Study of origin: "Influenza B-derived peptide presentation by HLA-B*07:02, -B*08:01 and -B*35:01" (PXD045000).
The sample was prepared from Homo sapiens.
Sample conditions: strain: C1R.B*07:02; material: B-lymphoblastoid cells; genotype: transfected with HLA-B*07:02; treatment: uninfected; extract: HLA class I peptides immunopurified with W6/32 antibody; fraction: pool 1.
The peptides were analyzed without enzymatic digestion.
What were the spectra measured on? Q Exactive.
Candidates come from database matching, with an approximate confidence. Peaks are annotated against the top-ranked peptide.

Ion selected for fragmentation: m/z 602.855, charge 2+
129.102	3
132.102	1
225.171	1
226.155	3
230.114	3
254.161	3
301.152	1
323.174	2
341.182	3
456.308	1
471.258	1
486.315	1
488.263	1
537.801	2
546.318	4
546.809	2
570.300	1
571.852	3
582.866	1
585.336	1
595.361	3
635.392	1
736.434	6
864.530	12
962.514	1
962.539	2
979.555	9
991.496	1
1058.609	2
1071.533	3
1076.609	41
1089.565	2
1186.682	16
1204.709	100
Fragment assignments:
1204.709: precursor
1076.609: y9
864.530: y7
979.555: y8
736.434: y6
226.155: b2
341.182: b3
962.539: y8-NH3
323.174: b3-H2O
132.102: y1
635.392: y5
Peptide matches:
  KPDKTLRFSL | 0.99
Theoretical neutral mass: 1203.6976 Da; Intensity explained: 76%; Bond coverage: 6 of 9; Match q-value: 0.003; From protein: GTPase-activating protein and VPS9 domain-containing protein 1 (GAPVD1, Q14C86); Residues: 558-567; Precursor neutral mass: 1203.695 Da; Order not shown by the fragments: L6-S9